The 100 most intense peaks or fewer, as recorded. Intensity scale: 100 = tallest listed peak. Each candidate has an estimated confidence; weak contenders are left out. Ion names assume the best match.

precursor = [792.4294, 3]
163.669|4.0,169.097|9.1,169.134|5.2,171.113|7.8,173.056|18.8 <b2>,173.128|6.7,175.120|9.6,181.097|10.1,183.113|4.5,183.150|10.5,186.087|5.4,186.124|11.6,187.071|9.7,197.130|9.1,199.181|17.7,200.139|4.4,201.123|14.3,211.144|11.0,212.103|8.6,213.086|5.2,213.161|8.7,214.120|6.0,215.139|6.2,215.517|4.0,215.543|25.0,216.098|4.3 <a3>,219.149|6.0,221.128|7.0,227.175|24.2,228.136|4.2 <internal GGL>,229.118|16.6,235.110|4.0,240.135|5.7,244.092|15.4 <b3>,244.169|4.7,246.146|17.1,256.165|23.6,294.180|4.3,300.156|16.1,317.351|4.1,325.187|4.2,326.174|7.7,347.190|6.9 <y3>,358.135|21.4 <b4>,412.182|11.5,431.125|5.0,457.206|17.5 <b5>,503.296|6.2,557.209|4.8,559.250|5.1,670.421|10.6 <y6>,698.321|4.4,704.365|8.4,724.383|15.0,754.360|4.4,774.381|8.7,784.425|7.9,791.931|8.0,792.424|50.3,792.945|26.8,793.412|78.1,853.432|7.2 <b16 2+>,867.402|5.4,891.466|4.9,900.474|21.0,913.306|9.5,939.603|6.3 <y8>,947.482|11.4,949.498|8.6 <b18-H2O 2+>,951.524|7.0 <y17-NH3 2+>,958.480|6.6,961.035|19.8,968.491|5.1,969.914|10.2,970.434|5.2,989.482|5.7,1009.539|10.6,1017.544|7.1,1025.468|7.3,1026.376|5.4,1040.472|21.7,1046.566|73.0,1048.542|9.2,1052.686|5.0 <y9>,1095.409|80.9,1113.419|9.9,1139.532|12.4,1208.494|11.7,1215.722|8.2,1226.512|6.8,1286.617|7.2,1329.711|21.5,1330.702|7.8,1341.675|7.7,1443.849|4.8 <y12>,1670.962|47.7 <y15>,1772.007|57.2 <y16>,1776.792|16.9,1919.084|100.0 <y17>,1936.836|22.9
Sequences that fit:
- DGANVFTGGLNNYLLRPIIAEK - 0.98
Elemental formula: C107H171N29O32
Mass error: +0.8 ppm
Species: Danio rerio
Observed mass: 2374.266 Da
Order taken from the database: D1-G2, G8-L10, N11-Y13, L15-R16, P17-I19, A20-K22

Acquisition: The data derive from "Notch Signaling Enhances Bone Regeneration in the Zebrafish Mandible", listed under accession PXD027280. Species: Danio rerio. The sample: material: regenerating mandible tissue. Proteins were subjected to digestion with trypsin. Which instrument? Q Exactive HF. Charge deconvolution was applied to those fragments whose charge was readable.